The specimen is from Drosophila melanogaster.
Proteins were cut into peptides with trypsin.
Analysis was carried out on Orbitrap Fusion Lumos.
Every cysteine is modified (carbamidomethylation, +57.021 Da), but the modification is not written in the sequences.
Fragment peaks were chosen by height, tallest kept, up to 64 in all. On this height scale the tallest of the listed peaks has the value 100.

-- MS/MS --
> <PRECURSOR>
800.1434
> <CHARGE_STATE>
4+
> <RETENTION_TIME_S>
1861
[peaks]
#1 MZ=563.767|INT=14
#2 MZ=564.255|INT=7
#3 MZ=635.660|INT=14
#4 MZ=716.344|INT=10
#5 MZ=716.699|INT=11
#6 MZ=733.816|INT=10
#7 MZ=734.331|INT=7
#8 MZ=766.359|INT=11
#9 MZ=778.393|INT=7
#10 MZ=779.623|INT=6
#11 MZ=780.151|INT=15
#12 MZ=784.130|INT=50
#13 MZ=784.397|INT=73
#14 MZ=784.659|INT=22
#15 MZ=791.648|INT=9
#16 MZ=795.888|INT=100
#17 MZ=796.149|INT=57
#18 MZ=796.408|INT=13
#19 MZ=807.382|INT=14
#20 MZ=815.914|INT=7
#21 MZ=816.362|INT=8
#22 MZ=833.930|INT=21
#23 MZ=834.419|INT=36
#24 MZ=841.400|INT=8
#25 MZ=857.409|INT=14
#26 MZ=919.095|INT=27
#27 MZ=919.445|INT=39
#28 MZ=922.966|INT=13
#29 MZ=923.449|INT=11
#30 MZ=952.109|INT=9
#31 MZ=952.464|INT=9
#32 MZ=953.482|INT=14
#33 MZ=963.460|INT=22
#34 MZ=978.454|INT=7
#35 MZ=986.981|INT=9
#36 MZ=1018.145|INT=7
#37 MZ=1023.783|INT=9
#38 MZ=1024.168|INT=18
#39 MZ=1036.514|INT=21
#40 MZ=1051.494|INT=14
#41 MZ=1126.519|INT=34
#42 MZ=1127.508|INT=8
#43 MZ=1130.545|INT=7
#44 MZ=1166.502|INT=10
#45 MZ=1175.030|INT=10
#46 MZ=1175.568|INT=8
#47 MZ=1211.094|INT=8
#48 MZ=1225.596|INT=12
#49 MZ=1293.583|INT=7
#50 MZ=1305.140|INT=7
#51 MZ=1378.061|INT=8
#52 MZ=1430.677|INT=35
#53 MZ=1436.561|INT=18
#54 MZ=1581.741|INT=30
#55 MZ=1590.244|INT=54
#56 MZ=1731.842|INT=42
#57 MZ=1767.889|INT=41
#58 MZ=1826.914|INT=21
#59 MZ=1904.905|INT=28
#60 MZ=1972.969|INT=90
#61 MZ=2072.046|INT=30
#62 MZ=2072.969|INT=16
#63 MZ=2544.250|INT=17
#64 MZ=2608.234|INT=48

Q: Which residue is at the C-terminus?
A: K (lysine).

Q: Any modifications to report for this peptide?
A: Yes, record oxidation on M26.

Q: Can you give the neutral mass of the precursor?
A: M = (m/z − 1.00728) × 4 = 3196.544 Da.

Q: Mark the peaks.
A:
834.42 → y7
963.46 → y8
1126.52 → y9
563.77 → y9^2+
1225.60 → y10
784.40 → y13^2+
833.93 → y14^2+
1767.89 → y15
635.66 → y16^3+
716.34 → y18^3+
807.38 → y21^3+
2608.23 → y23
919.10 → y24^3+
952.11 → y25^3+
1051.49 → b10
1293.58 → b12
1430.68 → b13
766.36 → b14^2+
1731.84 → b16
922.97 → b17^2+
1972.97 → b18
986.98 → b18^2+
2072.05 → b19
1036.51 → b19^2+
1211.09 → b22^2+
2544.25 → y23-64
919.45 → b9-17
857.41 → b16-18^2+
1826.91 → b17-18
795.89 → parent-17^4+

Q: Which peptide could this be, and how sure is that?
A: KSQVFSTASDNQHTVTIQVYEGERPM[Oxidation]TK
Chance of being right: 99%

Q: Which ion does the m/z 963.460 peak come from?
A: m/z 963.460 corresponds to y8, i.e. the last 8 residues (EGERPMTK), charge 1+.

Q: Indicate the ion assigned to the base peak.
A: Ion parent-17^4+ is the peak at m/z 795.888: the whole peptide after loss of ammonia.